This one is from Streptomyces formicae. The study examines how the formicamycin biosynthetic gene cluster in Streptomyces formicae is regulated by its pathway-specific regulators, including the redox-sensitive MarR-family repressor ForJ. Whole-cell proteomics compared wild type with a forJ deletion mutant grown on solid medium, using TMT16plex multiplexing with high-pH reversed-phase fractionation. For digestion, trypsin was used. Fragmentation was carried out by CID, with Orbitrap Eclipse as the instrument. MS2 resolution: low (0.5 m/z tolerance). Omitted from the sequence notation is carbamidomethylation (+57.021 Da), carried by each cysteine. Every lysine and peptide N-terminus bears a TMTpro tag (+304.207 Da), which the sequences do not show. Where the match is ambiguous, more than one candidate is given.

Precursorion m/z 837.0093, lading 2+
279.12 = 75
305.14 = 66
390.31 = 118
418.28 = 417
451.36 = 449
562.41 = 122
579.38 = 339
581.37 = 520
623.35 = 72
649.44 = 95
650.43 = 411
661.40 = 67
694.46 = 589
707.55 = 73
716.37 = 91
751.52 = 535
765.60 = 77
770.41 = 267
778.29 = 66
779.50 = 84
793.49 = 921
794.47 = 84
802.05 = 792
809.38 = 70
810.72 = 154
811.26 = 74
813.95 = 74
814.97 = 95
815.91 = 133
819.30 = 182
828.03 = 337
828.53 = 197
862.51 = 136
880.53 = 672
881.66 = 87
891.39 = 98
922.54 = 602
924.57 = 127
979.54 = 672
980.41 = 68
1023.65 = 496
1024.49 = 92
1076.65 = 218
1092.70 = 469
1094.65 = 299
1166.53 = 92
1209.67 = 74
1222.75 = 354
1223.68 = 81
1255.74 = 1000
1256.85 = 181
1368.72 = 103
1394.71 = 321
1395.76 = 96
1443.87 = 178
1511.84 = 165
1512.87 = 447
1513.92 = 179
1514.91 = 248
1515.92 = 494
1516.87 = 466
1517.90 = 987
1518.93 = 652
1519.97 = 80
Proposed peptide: LYLVETAQK (99%)
Modified residues: only the fixed ones
Chemical formula: C65[13C]14H131N13[15N]4O21
Error: -1.0 ppm
Source protein: Acetylornithine deacetylase/Succinyl-diaminopimelate desuccinylase-related deacylase (KY5_1509c, A0A291Q4V6)
Location: 196-204
Peak identities:
a_1: 390.31
b_1: 418.28
y_1: 451.36
y_2-NH3: 562.41
y_2: 579.38
b_2: 581.37
y_3: 650.43
b_3: 694.46
y_4: 751.52
a_4: 765.60
b_4: 793.49
b_4 13C: 794.47
prec-H2O²⁺: 828.03
y_5-H2O: 862.51
y_5: 880.53
y_5 13C: 881.66
b_5: 922.54
y_6: 979.54
y_6 13C: 980.41
b_6: 1023.65
b_6 13C: 1024.49
b_7-H2O: 1076.65
y_7: 1092.70
b_7: 1094.65
b_8: 1222.75
b_8 13C: 1223.68
y_8: 1255.74
y_8 13C: 1256.85